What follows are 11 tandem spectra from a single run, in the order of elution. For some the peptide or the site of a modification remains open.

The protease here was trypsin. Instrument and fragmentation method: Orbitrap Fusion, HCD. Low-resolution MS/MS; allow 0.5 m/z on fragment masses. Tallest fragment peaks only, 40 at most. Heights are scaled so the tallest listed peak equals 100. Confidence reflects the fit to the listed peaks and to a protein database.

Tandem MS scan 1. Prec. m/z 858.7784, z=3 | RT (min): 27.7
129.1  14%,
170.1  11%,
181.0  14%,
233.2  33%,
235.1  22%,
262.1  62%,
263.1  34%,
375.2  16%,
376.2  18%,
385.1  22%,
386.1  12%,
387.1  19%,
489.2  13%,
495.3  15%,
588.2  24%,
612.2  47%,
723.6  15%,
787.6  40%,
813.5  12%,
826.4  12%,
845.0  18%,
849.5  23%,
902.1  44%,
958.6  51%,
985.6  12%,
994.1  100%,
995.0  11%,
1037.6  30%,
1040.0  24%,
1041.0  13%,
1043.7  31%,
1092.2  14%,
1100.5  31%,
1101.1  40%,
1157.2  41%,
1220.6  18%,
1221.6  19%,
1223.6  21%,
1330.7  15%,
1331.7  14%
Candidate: NM[Oxidation]INVALNN[Deamidated]GTLQHPVKGVHTGSR, high, 85%
Interpreted peaks: 262.1: y2 or b2, 375.2: b3, 489.2: b4, 588.2: b5, 787.6: y15²⁺, 845.0: y16²⁺, 902.1: y17²⁺, 958.6: y18²⁺, 994.1: y19²⁺, 1037.6: y10, 1043.7: y20²⁺, 1100.5: y21²⁺, 1157.2: b22²⁺ or y22²⁺, 1221.6: y23-H2O²⁺

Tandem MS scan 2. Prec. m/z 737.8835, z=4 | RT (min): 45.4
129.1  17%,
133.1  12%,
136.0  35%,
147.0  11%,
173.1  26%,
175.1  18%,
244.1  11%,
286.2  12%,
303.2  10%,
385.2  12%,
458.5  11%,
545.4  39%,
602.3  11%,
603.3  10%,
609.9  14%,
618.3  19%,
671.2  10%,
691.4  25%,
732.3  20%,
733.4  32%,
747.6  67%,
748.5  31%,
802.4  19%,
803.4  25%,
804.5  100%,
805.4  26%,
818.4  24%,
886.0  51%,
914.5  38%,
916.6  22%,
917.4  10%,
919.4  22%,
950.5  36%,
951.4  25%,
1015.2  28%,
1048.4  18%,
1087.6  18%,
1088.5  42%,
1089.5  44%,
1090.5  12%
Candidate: AITEQRRPASEAALLYEETAESVEKR via the M+1 peak, high, 90%
Interpreted peaks: 136.0: immonium Y, 175.1: y1, 286.2: b3 or y2-NH3, 303.2: y2, 618.3: y5, 691.4: b13²⁺, 733.4: parent-H2O⁴⁺, 747.6: b14²⁺, 802.4: y21³⁺, 804.5: b15²⁺, 818.4: y7, 886.0: b16²⁺, 919.4: y8, 950.5: b17²⁺, 1015.2: b18²⁺, 1048.4: y9

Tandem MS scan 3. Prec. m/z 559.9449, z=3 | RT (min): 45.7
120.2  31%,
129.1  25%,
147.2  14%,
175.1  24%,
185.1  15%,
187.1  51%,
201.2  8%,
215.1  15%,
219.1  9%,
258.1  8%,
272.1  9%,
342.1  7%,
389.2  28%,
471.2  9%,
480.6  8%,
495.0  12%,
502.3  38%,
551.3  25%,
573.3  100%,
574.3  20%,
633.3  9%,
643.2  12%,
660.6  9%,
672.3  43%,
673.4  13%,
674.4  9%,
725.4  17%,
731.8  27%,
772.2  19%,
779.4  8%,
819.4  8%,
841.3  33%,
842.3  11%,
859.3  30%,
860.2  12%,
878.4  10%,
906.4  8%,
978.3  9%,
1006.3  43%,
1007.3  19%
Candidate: RANEN[Deamidated]GESFVALVDR, high, 95%
Interpreted peaks: 120.2: immonium F, 129.1: a1, 175.1: y1, 272.1: y2-H2O, 342.1: b3, 389.2: y3, 471.2: b4, 502.3: y4, 573.3: y5, 574.3: y5 M+1, 643.2: b6, 672.3: y6, 673.4: y6 M+1, 772.2: b7, 819.4: y7, 841.3: b8-H2O, 842.3: b8-H2O M+1, 859.3: b8, 860.2: b8 M+1, 906.4: y8, 1006.3: b9, 1007.3: b9 M+1

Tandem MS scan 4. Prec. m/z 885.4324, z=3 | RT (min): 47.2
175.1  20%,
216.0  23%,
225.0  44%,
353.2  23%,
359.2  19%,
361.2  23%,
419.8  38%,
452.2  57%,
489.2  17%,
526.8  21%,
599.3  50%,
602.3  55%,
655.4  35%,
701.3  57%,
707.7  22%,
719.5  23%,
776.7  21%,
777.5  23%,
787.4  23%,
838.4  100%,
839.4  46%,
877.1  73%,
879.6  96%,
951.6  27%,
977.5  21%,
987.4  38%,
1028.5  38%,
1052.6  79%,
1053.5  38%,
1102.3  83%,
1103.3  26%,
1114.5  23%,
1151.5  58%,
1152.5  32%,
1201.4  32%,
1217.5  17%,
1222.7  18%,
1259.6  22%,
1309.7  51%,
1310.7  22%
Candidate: HSQVFSTAEDN[Deamidated]QSAVTIHVLQGER, moderate, 80%; alternatively HSQVFSTAEDNQ[Deamidated]SAVTIHVLQGER, very low, 10%
Positional isomers that this scan does not fully resolve.
Interpreted peaks for the leading candidate: 175.1: y1, 225.0: b2, 353.2: b3, 361.2: y3, 419.8: y7²⁺, 452.2: b4, 489.2: y4, 526.8: y9²⁺, 599.3: b5, 602.3: y5, 655.4: y12²⁺, 701.3: y6, 707.7: b13-H2O²⁺, 719.5: y13²⁺, 776.7: y14²⁺, 787.4: b7, 838.4: y7, 839.4: y7 M+1, 879.6: parent-H2O³⁺, 951.6: y8, 977.5: b18²⁺, 987.4: b9, 1028.5: y19²⁺, 1052.6: y9, 1053.5: y9 M+1, 1102.3: y20²⁺, 1151.5: y10 or y21²⁺, 1217.5: b11, 1222.7: y11, 1259.6: y23²⁺, 1309.7: y12, 1310.7: y12 M+1

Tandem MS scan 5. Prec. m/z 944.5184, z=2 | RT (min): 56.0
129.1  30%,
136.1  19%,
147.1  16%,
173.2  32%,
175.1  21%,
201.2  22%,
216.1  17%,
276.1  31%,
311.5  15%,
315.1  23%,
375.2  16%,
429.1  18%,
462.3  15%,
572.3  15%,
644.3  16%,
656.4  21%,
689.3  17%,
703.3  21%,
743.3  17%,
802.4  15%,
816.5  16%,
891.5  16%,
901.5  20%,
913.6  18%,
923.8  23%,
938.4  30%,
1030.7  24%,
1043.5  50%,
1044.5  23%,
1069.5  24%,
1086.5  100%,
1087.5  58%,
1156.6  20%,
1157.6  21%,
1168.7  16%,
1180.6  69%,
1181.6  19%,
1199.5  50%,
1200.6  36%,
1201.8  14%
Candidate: GAFVSQVLPNSSAAK[Carbamyl]AGIK, very low, 35%
Interpreted peaks: 129.1: b2, 147.1: y1, 276.1: b3, 375.2: b4, 462.3: b5, 572.3: b6-H2O, 689.3: b7, 802.4: b8, 1069.5: y11-NH3, 1086.5: y11, 1087.5: y11 M+1, 1199.5: y12, 1200.6: y12 M+1

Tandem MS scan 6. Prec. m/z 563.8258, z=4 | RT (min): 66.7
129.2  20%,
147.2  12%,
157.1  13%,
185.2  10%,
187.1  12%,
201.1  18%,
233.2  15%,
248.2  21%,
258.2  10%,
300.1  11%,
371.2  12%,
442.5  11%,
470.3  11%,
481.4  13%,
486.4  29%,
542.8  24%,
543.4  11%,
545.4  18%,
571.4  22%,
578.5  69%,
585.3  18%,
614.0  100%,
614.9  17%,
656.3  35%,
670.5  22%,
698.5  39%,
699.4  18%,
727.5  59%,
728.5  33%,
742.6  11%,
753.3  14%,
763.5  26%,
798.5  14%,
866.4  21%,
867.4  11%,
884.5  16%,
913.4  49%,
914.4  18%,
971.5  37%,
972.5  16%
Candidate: KLLDN[Deamidated]AAADLAAISGQKPLITK, very high, 98%
Interpreted peaks: 147.2: y1, 248.2: y2, 470.3: b4, 486.4: y9²⁺, 542.8: y10²⁺, 571.4: y5, 578.5: y11²⁺, 585.3: b5, 614.0: y12²⁺, 656.3: b6, 670.5: y13²⁺, 699.4: y6, 727.5: y14²⁺ or b7, 763.5: y15²⁺, 798.5: b8, 884.5: y8, 913.4: b9, 914.4: b9 M+1, 971.5: y9, 972.5: y9 M+1

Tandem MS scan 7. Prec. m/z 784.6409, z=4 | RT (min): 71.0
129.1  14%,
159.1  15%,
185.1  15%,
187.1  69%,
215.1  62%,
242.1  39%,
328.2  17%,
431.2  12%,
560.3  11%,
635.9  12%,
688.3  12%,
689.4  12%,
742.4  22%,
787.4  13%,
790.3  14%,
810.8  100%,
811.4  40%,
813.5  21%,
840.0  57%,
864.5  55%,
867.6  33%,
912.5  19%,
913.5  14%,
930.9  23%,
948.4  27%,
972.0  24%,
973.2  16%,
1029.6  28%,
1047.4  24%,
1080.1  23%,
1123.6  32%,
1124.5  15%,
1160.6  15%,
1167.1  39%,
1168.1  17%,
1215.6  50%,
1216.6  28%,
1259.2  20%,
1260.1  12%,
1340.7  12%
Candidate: TLLQYSPSSTN[Deamidated]SQPWHFIVASTEEGKAR, high, 90%; alternatively TLLQYSPSSTNSQ[Deamidated]PWHFIVASTEEGKAR, very low, 10%
Positional isomers that this scan does not fully resolve.
Interpreted peaks for the leading candidate: 159.1: immonium W, 187.1: a2, 215.1: b2, 328.2: b3, 431.2: y4, 560.3: y5, 688.3: b6-H2O, 790.3: y7, 810.8: y22³⁺, 840.0: y23³⁺, 864.5: y15²⁺, 948.4: y9, 972.0: y17²⁺, 1029.6: y18²⁺, 1047.4: y10, 1080.1: y19²⁺, 1123.6: y20²⁺, 1160.6: y11, 1167.1: y21²⁺, 1215.6: y22²⁺, 1259.2: y23²⁺, 1340.7: y24²⁺

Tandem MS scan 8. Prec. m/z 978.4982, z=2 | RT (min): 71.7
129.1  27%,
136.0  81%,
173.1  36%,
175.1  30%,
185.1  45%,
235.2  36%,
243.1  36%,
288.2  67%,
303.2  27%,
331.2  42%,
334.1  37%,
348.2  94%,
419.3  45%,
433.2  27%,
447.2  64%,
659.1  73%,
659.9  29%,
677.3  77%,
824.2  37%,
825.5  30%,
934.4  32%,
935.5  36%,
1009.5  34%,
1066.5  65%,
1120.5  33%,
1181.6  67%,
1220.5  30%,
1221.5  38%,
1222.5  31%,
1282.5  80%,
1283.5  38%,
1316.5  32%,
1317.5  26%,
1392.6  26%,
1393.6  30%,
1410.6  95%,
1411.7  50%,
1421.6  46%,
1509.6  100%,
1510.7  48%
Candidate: IAYVVQTN[Deamidated]GGQFPYELR, very high, 99%
Interpreted peaks: 136.0: immonium Y, 175.1: y1, 185.1: b2, 288.2: y2, 348.2: b3, 447.2: b4, 677.3: y5, 824.2: y6, 1009.5: y8, 1066.5: y9, 1181.6: y10, 1282.5: y11, 1283.5: y11 M+1, 1392.6: y12-H2O, 1393.6: y12-NH3, 1410.6: y12, 1411.7: y12 M+1, 1509.6: y13, 1510.7: y13 M+1

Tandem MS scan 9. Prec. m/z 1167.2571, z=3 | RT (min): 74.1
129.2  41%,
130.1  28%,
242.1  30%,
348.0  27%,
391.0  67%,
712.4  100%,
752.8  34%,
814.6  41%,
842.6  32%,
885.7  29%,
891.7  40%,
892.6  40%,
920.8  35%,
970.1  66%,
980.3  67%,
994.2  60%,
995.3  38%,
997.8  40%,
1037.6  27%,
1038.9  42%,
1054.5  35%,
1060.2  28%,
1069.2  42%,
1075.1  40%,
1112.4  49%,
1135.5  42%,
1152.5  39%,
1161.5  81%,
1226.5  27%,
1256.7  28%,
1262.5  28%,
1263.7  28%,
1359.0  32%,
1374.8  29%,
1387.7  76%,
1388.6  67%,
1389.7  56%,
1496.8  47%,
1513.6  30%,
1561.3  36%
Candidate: LRAARPDIQISSDFIVGFPGETTEDFEKTMK via the M+1 peak, high, 90%
Interpreted peaks: 129.2: y1-H2O, 242.1: a2, 391.0: b7²⁺, 712.4: b13²⁺, 842.6: b15²⁺, 920.8: b17²⁺, 994.2: b18²⁺, 1038.9: y18²⁺, 1135.5: b21²⁺, 1359.0: b25²⁺, 1496.8: b27²⁺

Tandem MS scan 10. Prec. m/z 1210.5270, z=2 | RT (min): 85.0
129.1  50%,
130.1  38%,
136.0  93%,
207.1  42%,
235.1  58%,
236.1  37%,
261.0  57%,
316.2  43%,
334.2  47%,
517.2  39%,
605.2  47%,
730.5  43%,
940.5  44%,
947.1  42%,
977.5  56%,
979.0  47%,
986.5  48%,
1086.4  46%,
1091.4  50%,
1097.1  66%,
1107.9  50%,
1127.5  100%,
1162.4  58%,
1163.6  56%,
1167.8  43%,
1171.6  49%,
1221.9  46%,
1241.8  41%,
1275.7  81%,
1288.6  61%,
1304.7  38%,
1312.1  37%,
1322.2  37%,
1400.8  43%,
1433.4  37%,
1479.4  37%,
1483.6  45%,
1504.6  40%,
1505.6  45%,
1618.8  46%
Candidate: YAMGDYTLDN[Deamidated]LANGEWREATE, low, 55%; alternatively YAMGDYTLDNLANGEWREATE via the M+1 peak, very low, 25%; alternatively YAMGDYTLDNLAN[Deamidated]GEWREATE, very low, 15%
Interpreted peaks for the leading candidate: 207.1: a2, 235.1: b2, 605.2: y5, 977.5: y8, 986.5: b17²⁺, 1091.4: y9, 1162.4: y10, 1275.7: y11, 1505.6: y13, 1618.8: y14

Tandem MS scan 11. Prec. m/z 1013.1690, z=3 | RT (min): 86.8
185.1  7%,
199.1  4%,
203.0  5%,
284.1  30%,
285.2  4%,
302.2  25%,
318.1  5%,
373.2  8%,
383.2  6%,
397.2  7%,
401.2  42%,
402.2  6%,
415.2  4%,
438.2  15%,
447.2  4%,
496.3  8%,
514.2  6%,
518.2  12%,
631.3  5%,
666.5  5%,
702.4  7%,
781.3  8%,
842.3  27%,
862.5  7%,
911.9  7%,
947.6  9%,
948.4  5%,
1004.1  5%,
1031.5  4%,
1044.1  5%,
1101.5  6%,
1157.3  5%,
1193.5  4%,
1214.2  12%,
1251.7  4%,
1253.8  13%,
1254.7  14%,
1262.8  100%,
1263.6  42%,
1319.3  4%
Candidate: TTVVIPPQN[Deamidated]DIDLHANDMNFVAIAENGK, low, 55%; alternatively TTVVIPPQNDIDLHAN[Deamidated]DMNFVAIAENGK, very low, 25%; alternatively TTVVIPPQNDIDLHANDMN[Deamidated]FVAIAENGK, very low, 5%; alternatively TTVVIPPQ[Deamidated]NDIDLHANDMNFVAIAENGK, very low, 5%
Positional isomers that this scan does not fully resolve.
Interpreted peaks for the leading candidate: 185.1: b2-H2O, 203.0: b2, 284.1: b3-H2O, 302.2: b3, 318.1: y3, 373.2: a4, 383.2: b4-H2O, 401.2: b4, 402.2: b4 M+1, 447.2: y4, 496.3: b5-H2O, 514.2: b5, 518.2: y5, 631.3: y6, 702.4: y7, 842.3: y23³⁺, 1044.1: y19²⁺, 1101.5: y20²⁺, 1193.5: y11, 1214.2: y22²⁺, 1251.7: b23-H2O²⁺, 1253.8: y23-H2O²⁺, 1262.8: y23²⁺, 1319.3: y24²⁺